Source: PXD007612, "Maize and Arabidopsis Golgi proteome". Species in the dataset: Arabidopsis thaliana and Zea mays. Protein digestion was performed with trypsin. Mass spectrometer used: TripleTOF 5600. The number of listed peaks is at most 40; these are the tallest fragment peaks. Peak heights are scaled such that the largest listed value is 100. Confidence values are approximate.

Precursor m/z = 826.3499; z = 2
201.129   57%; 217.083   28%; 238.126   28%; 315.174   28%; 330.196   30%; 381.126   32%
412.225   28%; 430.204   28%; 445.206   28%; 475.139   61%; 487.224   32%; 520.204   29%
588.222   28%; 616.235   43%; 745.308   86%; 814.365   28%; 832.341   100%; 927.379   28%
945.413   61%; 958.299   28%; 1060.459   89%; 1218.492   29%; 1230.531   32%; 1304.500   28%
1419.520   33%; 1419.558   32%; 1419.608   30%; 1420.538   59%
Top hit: KADDGEESLDEDDLT
Match confidence: 99%
Alternatives: none
Chemical formula: C65H102N16O34 | Bond coverage: 10 of 14 | Measured neutral mass: 1650.685 Da
Annotated peaks: b8 at 832.341, b10 at 1060.459, b7 at 745.308, internal DEDD at 475.139, b9 at 945.413, internal SL at 201.129, b6 at 616.235, b5 at 487.224, b13 at 1419.558, internal ES at 217.083, b3 at 315.174, b4 at 430.204, y4-H2O at 445.206, b9-H2O at 927.379, b12 at 1304.500